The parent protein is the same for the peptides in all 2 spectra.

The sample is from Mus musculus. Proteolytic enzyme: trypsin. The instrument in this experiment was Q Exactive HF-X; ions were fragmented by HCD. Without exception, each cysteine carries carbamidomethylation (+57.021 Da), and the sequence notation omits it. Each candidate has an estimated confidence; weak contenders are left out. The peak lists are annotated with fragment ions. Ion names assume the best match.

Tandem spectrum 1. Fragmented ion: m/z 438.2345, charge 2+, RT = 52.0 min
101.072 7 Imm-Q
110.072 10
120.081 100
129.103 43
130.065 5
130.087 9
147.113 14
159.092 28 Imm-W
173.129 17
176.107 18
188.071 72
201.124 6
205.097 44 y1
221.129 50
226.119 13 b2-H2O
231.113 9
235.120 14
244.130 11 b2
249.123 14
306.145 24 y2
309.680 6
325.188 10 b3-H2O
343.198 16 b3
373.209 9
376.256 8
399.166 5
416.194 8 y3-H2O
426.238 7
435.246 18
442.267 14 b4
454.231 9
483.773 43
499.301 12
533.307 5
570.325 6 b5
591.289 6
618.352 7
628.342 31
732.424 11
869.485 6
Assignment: DKVVQTW (prob. 99%)

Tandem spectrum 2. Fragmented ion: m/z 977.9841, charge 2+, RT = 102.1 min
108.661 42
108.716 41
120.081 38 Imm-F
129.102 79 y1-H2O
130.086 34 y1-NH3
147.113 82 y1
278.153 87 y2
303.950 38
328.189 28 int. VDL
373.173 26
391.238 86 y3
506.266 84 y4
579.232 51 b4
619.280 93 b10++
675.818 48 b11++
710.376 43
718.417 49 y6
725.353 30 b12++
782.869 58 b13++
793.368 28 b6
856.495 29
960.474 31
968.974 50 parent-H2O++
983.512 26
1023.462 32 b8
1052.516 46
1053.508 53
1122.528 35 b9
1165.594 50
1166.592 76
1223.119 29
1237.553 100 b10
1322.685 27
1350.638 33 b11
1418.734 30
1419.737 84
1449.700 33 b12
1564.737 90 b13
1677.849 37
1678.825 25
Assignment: FRCDTLTEVDLVDLMK (prob. 99%)

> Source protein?
Carbonyl reductase [NADPH] 3 (Cbr3, Q8K354).

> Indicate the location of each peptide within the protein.
FRCDTLTEVDLVDLMK (158-173), DKVVQTW (271-277).

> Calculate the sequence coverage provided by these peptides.
Of 277 residues, they cover 23 (8%).